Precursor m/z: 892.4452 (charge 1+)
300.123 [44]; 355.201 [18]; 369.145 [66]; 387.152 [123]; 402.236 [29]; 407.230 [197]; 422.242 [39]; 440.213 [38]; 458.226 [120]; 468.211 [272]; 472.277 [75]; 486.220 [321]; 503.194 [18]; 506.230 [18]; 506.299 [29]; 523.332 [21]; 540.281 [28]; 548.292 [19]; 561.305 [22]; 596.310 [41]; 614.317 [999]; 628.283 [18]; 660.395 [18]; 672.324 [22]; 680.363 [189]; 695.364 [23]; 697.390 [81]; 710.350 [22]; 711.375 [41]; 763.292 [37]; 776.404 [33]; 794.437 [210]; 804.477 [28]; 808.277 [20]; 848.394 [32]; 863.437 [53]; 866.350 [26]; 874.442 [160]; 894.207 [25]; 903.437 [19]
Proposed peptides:
#1 PDSSVKPY, 0.99
Modified residues: none | Calculated mass: 891.4338 Da | Mass error: +4.6 ppm | Share of listed intensity explained: 69% | Cleavages seen: 6 of 7 | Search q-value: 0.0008 | Source protein: Fibrinogen beta chain (FGB, P02675)
Fragment annotation: 614.317 [b6], 486.220 [b5], 468.211 [b5-H2O], 407.230 [y3], 680.363 [y6], 387.152 [b4], 458.226 [a5], 369.145 [b4-H2O], 300.123 [b3], 711.375 [b7], 596.310 [b6-H2O], 506.299 [y4], 402.236 [int. SSVK]

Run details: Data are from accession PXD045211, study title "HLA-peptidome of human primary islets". The biological material was derived from Homo sapiens. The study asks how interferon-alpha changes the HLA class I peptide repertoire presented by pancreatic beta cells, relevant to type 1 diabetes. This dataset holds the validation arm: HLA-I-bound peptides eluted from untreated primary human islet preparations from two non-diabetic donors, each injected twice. Islets lysed by bead beating in IGEPAL buffer; HLA-I complexes immunoprecipitated with W6/32 beads, peptides acid-eluted, 5 kDa filtered, C18 cleaned; nanoElute Aurora C18 60 min gradient on timsTOF SCP, DDA-PASEF. Conditions of this sample: material: pancreatic islets; clinical group: non-diabetic donor; treatment: none (untreated); extract: HLA class I-bound peptides (W6/32 immunoprecipitation). Protease: none. These spectra were measured on timsTOF SCP.